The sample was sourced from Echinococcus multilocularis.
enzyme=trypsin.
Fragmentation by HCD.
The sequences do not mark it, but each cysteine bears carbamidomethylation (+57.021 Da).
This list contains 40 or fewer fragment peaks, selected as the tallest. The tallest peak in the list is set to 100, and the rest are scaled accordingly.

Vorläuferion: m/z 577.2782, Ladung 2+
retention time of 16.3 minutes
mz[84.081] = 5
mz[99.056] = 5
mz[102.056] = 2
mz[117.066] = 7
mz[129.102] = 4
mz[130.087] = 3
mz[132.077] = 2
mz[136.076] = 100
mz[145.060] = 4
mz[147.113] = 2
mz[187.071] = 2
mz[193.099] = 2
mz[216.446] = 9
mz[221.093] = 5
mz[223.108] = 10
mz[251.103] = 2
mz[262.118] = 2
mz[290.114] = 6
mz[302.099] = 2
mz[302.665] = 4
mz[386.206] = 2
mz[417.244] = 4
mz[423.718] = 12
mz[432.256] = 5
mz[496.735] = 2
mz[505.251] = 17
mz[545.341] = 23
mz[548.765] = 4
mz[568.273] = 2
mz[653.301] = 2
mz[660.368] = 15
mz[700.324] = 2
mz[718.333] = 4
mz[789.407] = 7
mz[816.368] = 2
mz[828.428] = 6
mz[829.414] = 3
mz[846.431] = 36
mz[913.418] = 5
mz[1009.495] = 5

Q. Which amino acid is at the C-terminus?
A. Lysine, K.

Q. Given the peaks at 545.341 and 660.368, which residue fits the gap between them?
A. Peak-to-peak difference 115.027; matches aspartate (D), residue mass 115.027.

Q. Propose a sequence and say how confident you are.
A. GSYGEDLREK (confident)

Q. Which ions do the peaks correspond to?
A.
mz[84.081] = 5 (imm. K-NH3)
mz[99.056] = 5 (?)
mz[102.056] = 2 (imm. E)
mz[117.066] = 7 (a2)
mz[129.102] = 4 (y1-H2O)
mz[130.087] = 3 (y1-NH3)
mz[132.077] = 2 (?)
mz[136.076] = 100 (imm. Y)
mz[145.060] = 4 (b2)
mz[147.113] = 2 (y1)
mz[187.071] = 2 (int. GE)
mz[193.099] = 2 (int. YG-CO)
mz[216.446] = 9 (?)
mz[221.093] = 5 (int. YG)
mz[223.108] = 10 (int. SY-CO)
mz[251.103] = 2 (int. SY)
mz[262.118] = 2 (?)
mz[290.114] = 6 (b3-H2O)
mz[302.099] = 2 (int. GED)
mz[302.665] = 4 (?)
mz[386.206] = 2 (y6-H2O 2+)
mz[417.244] = 4 (?)
mz[423.718] = 12 (y7 2+)
mz[432.256] = 5 (y3)
mz[496.735] = 2 (y8-NH3 2+)
mz[505.251] = 17 (y8 2+)
mz[545.341] = 23 (y4)
mz[548.765] = 4 (y9 2+)
mz[568.273] = 2 (precursor-H2O 2+)
mz[653.301] = 2 (?)
mz[660.368] = 15 (y5)
mz[700.324] = 2 (?)
mz[718.333] = 4 (?)
mz[789.407] = 7 (y6)
mz[816.368] = 2 (?)
mz[828.428] = 6 (y7-H2O)
mz[829.414] = 3 (?)
mz[846.431] = 36 (y7)
mz[913.418] = 5 (?)
mz[1009.495] = 5 (y8)

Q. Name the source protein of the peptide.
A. Annexin (EmuJ_000041200, A0A087VWP5), residues 66 to 75.

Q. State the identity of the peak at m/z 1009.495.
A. Peak at m/z 1009.495, assigned y8: the last 8 residues (YGEDLREK), charge 1+.

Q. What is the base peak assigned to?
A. m/z 136.076 corresponds to imm. Y, i.e. the immonium ion of tyrosine.